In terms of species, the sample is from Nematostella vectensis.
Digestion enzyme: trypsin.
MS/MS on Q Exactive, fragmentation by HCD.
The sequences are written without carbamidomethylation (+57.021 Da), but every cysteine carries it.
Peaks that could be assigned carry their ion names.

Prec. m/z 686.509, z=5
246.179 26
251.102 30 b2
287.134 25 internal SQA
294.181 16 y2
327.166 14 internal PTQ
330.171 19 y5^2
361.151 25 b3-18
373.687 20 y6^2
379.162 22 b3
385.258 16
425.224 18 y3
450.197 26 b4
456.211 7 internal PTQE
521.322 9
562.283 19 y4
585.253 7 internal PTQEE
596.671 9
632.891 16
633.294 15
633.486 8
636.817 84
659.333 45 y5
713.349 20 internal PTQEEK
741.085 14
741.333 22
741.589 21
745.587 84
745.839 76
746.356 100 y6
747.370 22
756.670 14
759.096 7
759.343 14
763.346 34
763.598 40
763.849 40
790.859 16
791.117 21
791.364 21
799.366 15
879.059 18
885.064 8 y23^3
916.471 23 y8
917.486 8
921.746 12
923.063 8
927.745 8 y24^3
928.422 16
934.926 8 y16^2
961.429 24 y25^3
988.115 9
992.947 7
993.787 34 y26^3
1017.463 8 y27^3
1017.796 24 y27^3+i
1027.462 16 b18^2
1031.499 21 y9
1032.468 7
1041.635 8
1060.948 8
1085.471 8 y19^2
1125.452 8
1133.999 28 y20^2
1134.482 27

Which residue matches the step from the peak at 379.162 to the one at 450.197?
Delta = 71.035; match: alanine (A) (residue mass 71.037).

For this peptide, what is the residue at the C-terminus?
Lysine, symbol K.

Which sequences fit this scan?
YSQAPTQEEKPADDSYDKSEQDGISPHMFK
Assignment confidence: 99%

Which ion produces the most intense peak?
m/z 746.356 is labelled y6, which refers to the last 6 residues (SPHMFK), charge 1+.

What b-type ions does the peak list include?
b2, b3, b4 and b18.